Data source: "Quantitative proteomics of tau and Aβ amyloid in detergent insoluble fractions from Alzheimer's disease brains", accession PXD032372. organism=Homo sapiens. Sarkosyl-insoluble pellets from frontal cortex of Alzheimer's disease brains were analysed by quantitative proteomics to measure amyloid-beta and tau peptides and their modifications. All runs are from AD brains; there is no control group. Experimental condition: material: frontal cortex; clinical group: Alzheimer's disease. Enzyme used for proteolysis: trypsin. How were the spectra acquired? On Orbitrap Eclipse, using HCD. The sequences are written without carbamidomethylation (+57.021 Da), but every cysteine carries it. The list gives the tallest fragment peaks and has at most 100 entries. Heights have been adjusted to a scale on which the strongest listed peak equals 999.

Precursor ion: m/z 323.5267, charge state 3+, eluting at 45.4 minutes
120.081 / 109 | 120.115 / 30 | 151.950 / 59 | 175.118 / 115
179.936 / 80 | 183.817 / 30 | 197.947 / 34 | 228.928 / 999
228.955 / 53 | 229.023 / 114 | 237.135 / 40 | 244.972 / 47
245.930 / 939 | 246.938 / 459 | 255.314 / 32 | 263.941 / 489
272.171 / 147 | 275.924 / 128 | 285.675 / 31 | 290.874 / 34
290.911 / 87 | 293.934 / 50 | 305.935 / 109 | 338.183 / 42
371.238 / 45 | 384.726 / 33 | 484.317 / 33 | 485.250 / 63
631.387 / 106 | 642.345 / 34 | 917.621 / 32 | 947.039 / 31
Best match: TVHFIVPR
Estimated confidence: probable
Mods: none | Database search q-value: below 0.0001 | Protein's organism: Homo sapiens | Neutral mass: 967.558 Da | Stretches of unproven order: T1-V2
Marked peaks: 120.081 -> imm. F, 175.118 -> y1, 272.171 -> y2, 338.183 -> b3, 371.238 -> y3, 384.726 -> y6^2, 484.317 -> y4, 485.250 -> b4, 631.387 -> y5